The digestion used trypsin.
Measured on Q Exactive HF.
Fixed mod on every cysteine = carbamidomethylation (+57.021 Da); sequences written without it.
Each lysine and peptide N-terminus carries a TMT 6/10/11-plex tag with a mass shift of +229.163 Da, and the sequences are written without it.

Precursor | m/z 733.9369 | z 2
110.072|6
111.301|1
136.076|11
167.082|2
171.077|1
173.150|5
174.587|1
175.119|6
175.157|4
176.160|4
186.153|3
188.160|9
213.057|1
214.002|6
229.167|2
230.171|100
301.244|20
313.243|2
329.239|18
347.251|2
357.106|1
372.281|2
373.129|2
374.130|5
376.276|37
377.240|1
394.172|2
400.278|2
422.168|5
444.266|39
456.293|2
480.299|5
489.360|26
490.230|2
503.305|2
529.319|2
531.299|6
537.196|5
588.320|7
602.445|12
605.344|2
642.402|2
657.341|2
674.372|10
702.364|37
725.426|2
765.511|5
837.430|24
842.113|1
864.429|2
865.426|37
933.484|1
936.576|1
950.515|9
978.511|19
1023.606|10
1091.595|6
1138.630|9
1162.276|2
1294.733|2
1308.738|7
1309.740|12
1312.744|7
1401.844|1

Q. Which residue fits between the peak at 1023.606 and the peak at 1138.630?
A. A difference of 115.024 is observed; it matches aspartate (D), residue mass 115.027.

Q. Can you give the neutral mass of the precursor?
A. That works out to 1465.859 Da: (m/z − 1.00728) × 2.

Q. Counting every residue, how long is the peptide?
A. Length: 9 residues.

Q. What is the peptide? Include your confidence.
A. VDSGNYILK - confident, 99%

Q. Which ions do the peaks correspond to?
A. imm(Y) at 136.076, whole tag at 230.171, a1 at 301.244, b1 at 329.239, int. DSGN at 374.130, y1 at 376.276, int. SGNY at 422.168, b2 at 444.266, y2 at 489.360, a3 at 503.305, b3 at 531.299, b4 at 588.320, y3 at 602.445, a5 at 674.372, b5 at 702.364, precursor-NH3++ at 725.426, y4 at 765.511, a6 at 837.430, b6 at 865.426, y6 at 936.576, a7 at 950.515, b7 at 978.511, y7 at 1023.606, b8 at 1091.595, y8 at 1138.630

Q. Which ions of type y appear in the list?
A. y1, y2, y3, y4, y6, y7 and y8.